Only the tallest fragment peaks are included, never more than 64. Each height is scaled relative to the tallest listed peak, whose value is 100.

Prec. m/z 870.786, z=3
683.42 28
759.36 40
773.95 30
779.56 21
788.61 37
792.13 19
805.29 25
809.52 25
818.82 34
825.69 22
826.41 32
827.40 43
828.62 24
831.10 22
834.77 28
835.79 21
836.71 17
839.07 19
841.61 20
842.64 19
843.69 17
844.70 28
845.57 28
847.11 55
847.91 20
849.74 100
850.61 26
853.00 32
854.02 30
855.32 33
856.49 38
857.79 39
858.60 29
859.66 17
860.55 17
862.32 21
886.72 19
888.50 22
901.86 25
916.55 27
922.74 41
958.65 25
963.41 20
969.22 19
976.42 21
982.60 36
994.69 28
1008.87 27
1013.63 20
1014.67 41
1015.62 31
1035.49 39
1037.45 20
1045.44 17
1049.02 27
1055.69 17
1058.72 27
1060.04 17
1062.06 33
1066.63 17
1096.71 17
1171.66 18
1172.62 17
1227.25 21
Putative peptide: [TMT6plex]-GLQNLC[Carbamidomethyl]VYC[Carbamidomethyl]THILNLYFPR, probability 90%
Elemental formula: C116[13C]4H185N30[15N]O30S2; Theoretical neutral mass: 2609.3450 Da; Share of listed intensity explained: 16%; Cleavages seen: 6 of 18; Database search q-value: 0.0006; Order not fixed by the main ion series: G1-V7, Y8-H11, L15-Y16, F17-R19
Fragment matches: 788.61: b11²⁺ | 809.52: y6 | 901.86: b13²⁺ | 922.74: y7 | 958.65: b14²⁺ | 1014.67: b7 | 1015.62: b7 M+1 | 1035.49: y8 | 1096.71: b16²⁺

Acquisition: The sample is from Rattus norvegicus. Experimental condition: strain: Han Wistar (RjHan:WI); time: 12 weeks on diet; diet: CDAA and CSAA animals mixed in one TMT plex. The protease used was trypsin. Instrument and fragmentation method: Orbitrap Fusion Lumos, CID. Fragment masses are of low resolution, good to about 0.5 m/z.